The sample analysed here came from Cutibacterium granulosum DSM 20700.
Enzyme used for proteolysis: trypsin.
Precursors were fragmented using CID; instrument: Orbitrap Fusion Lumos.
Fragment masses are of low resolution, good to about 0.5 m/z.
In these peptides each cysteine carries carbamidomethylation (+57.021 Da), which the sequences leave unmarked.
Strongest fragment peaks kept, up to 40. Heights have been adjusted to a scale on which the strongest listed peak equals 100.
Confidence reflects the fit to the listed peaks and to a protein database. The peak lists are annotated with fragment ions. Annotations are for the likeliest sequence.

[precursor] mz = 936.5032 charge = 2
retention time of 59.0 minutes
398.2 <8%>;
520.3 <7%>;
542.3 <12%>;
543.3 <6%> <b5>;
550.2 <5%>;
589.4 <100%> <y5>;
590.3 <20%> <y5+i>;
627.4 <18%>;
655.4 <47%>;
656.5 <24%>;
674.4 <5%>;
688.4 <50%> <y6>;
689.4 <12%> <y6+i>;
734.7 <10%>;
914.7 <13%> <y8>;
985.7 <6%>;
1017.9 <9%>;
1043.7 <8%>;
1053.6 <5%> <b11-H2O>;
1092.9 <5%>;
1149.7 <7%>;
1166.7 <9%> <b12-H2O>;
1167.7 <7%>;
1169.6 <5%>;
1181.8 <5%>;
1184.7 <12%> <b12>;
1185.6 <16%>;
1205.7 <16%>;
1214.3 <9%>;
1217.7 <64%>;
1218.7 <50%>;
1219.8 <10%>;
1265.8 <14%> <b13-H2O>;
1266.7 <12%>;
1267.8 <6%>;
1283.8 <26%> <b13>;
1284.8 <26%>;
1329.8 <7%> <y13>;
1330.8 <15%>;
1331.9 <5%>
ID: LTSQIAGGTELIVPMGER [0.90]
Mods: none; Chemical formula: C80H138N22O27S; Explained intensity: 40%; From protein: Folate-binding protein YgfZ (H641_05525, U1GEU1); Position in protein: 147-164; Organism: Cutibacterium granulosum; Observed mass: 1870.992 Da; Order not shown by the fragments: L1-I5, A6-E10, P14-R18